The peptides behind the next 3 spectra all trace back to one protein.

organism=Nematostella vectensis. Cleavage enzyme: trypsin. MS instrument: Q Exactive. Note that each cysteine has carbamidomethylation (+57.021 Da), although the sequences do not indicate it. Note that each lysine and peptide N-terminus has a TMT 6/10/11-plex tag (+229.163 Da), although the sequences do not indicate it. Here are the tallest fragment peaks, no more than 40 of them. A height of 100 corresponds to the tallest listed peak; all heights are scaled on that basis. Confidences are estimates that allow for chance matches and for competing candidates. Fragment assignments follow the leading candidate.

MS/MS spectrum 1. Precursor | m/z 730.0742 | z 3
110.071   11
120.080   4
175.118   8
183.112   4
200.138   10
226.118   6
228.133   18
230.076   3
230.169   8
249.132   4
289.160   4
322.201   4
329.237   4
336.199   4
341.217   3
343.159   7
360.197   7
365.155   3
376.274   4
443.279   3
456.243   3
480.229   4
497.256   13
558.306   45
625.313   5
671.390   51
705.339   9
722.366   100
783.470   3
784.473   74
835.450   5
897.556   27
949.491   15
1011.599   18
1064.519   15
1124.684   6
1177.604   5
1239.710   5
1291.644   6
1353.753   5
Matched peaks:
  110.071 immonium H
  175.118 y1
  200.138 internal LN-CO
  226.118 internal PQ
  228.133 internal LN
  230.076 internal ND
  230.169 tag ion
  249.132 y4^2+
  289.160 y2
  329.237 b1
  341.217 internal LLN
  343.159 internal NDI
  360.197 y3
  443.279 b2
  456.243 internal NDIL
  480.229 y4-NH3
  497.256 y4
  558.306 b3
  625.313 y5
  671.390 b4
  705.339 y6-NH3
  722.366 y6
  784.473 b5
  835.450 y7
  897.556 b6
  949.491 y8
  1011.599 b7
  1064.519 y9
  1124.684 b8
  1177.604 y10
  1239.710 b9
  1291.644 y11
  1353.753 b10
Putative peptide: VNDILLNLDNIPQHANR
Match confidence: secure, 99%

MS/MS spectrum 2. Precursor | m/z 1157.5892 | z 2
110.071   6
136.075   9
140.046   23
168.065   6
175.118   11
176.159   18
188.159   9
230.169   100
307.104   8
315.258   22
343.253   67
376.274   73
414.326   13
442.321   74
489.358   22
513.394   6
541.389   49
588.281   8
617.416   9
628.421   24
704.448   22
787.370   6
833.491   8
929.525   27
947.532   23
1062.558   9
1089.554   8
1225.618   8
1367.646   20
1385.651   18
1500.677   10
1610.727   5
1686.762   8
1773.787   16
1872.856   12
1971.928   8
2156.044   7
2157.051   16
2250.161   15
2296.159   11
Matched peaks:
  136.075 immonium Y
  230.169 tag ion
  315.258 a1
  343.253 b1
  376.274 y1
  414.326 a2
  442.321 b2
  489.358 y2
  513.394 a3
  541.389 b3
  617.416 y3
  628.421 b4
  704.448 y4
  833.491 y5
  929.525 b6
  947.532 y6
  1062.558 y7
  1089.554 b7
  1225.618 y8
  1367.646 b9
  1385.651 y9
  1500.677 y10
  1610.727 b11
  1686.762 y11
  1773.787 y12
  1872.856 y13
  1971.928 y14
Putative peptide: LVVSWDCYDNESQIK
Match confidence: secure, 99%

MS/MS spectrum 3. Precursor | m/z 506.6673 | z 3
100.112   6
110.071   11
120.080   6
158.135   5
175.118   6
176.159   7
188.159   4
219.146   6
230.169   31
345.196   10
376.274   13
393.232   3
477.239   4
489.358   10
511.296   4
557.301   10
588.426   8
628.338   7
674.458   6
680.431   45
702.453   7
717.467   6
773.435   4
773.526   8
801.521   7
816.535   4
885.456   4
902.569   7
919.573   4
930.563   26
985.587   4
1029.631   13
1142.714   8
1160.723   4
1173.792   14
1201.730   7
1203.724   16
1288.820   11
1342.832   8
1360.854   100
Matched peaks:
  230.169 tag ion
  345.196 b1
  376.274 y1
  489.358 y2
  588.426 y3
  674.458 a2
  702.453 b2
  717.467 y4
  773.526 a3
  801.521 b3
  816.535 y5
  902.569 a4
  930.563 b4
  1029.631 b5
  1142.714 b6
  1173.792 y6
Putative peptide: DKVEVLK
Match confidence: secure, 99%

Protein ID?
Fibronectin type-III domain-containing protein (NEMVEDRAFT_v1g242265, A7S1W3).